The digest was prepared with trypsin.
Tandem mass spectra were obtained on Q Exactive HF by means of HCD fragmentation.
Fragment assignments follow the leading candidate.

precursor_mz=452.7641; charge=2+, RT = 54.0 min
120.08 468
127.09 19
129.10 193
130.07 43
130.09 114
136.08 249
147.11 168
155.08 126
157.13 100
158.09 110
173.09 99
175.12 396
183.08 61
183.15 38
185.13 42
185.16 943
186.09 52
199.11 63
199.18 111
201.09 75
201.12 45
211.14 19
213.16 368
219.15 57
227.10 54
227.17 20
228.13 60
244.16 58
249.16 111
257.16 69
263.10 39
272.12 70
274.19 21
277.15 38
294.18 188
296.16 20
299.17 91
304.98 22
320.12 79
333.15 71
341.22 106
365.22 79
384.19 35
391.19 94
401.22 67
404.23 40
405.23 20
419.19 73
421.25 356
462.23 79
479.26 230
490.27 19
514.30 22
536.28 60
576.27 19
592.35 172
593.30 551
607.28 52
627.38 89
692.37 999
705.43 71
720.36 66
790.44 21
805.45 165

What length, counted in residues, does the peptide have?
Peptide length = 8 residues.

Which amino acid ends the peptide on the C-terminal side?
It is arginine (R).

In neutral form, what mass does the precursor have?
903.514 Da, which is the difference m/z − 1.00728 multiplied by 2.

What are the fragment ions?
[(120.08, "Imm-F"), (158.09, "y1-NH3"), (175.12, "y1"), (185.16, "a2"), (213.16, "b2"), (257.16, "y2-NH3"), (263.10, "internal DF"), (272.12, "internal VGD"), (274.19, "y2"), (320.12, "internal GDF"), (404.23, "y3-NH3"), (419.19, "internal VGDF"), (421.25, "y3"), (536.28, "y4"), (576.27, "y5-NH3"), (593.30, "y5"), (692.37, "y6"), (805.45, "y7")]

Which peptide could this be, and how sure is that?
VLVGDFVR
Chance of being right: 99%
Another precursor seems to contribute: EALINAFK (2+), giving y1 147.11, b2 201.09, y2 294.18, y3 365.22, y4 479.26, y5 592.35, y6 705.43